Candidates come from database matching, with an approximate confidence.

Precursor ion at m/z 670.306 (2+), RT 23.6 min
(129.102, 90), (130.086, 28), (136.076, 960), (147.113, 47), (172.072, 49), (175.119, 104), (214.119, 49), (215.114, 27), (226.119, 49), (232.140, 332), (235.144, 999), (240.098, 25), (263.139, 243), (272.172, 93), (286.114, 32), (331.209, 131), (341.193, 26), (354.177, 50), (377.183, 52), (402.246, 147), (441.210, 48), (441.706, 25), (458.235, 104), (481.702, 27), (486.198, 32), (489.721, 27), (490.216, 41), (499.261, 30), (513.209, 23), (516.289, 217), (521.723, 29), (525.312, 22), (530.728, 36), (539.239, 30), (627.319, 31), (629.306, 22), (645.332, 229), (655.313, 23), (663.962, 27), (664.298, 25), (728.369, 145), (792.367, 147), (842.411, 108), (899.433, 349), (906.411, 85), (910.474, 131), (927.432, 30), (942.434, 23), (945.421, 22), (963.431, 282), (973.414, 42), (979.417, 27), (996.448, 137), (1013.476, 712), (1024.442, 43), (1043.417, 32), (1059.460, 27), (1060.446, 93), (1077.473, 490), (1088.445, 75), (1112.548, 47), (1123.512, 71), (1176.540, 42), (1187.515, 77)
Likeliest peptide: YVNGNM[Oxidation]ENAVGR
Posterior probability: 99%
PTMs: oxidation on M6; Monoisotopic mass: 1338.5986 Da; Explained intensity: 80%; Cleavages seen: 11 of 11; From protein: Neprilysin (MME, P08473); Position in protein: 414-425; Precursor neutral mass: 1338.597 Da
Peak labels:
| m/z | ion |
|---|---|
| 136.076 | immonium Y |
| 172.072 | NG internal |
| 175.119 | y1 |
| 214.119 | VN internal |
| 215.114 | y2-NH3 |
| 232.140 | y2 |
| 235.144 | a2 |
| 263.139 | b2 |
| 286.114 | NGN internal |
| 331.209 | y3 |
| 377.183 | b3 |
| 402.246 | y4 |
| 499.261 | y5-NH3 |
| 516.289 | y5 |
| 530.728 | y10-NH3++ |
| 539.239 | y10++ |
| 627.319 | y6-H2O |
| 645.332 | y6 |
| 728.369 | y7-CH4SO |
| 792.367 | y7 |
| 842.411 | y8-CH4SO |
| 899.433 | y9-CH4SO |
| 906.411 | y8 |
| 945.421 | y9-H2O |
| 963.431 | y9 |
| 1013.476 | y10-CH4SO |
| 1059.460 | y10-H2O |
| 1060.446 | y10-NH3 |
| 1077.473 | y10 |
| 1112.548 | y11-CH4SO |
| 1176.540 | y11 |

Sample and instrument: The sample was sourced from Homo sapiens. Sample details: clinical group: histologically normal; time: fetal; material: gut; extract: basic reversed-phase peptide fractionation; method: basic reversed-phase fractionation, LTQ Orbitrap Elite; fraction: 14. The technique used to fragment the peptides was HCD.